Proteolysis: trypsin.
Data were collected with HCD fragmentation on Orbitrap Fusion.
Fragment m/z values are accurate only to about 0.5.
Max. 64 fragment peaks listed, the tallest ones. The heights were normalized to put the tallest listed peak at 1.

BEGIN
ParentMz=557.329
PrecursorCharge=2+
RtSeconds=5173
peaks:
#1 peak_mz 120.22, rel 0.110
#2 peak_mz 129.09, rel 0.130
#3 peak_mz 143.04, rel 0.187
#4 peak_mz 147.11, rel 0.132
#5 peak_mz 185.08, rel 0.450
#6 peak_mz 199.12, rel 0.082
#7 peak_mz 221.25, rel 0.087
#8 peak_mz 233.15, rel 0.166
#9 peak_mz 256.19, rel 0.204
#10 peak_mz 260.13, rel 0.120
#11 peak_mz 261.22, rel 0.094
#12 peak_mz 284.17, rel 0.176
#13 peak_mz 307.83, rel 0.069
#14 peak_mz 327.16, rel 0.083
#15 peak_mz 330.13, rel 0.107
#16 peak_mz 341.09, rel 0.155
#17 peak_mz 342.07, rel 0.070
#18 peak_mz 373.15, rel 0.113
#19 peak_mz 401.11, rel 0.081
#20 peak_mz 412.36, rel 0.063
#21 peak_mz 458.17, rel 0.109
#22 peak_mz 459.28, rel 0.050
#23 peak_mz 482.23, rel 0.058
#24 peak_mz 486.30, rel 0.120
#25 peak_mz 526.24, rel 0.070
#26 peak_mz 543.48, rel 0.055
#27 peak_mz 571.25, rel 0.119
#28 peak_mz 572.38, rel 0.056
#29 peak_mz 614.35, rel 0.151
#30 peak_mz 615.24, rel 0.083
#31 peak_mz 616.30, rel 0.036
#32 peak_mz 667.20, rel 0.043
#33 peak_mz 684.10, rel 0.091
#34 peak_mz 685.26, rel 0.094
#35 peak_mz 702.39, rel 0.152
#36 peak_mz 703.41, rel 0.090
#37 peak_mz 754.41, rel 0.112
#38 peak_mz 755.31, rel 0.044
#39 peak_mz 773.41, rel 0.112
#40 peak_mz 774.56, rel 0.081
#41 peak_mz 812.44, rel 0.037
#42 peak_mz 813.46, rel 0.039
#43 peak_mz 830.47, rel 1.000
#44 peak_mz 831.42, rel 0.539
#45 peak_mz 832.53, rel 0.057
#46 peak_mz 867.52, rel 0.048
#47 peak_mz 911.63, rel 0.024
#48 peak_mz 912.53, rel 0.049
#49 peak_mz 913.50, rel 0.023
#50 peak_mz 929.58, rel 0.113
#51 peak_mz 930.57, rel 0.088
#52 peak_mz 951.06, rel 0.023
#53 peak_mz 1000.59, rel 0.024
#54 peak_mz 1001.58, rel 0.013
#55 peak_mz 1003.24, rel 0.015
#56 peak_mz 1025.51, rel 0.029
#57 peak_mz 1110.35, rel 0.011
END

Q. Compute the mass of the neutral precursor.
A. Neutral mass = 2 × (m/z − 1.00728) = 1112.643 Da.

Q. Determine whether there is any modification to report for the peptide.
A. Yes. Present: acetylation on the N-terminus.

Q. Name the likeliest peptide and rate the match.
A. [Acetyl]-AAVGASELLLK [confident, 99%]

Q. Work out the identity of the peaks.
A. 129.09 y_1-H2O, 147.11 y_1, 185.08 b_2, 256.19 a_3, 260.13 y_2, 284.17 b_3, 341.09 b_4, 373.15 y_3, 412.36 b_5, 482.23 b_6-NH3, 486.30 y_4, 702.39 y_6, 703.41 y_6 M+1, 773.41 y_7, 812.44 y_8-H2O, 813.46 y_8-NH3, 830.47 y_8, 831.42 y_8 M+1, 911.63 y_9-H2O, 912.53 y_9-NH3, 913.50 y_9-NH3 M+1, 929.58 y_9, 1000.59 y_10, 1001.58 y_10 M+1

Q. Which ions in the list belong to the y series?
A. y1, y2, y3, y4, y6, y7, y8, y9 and y10.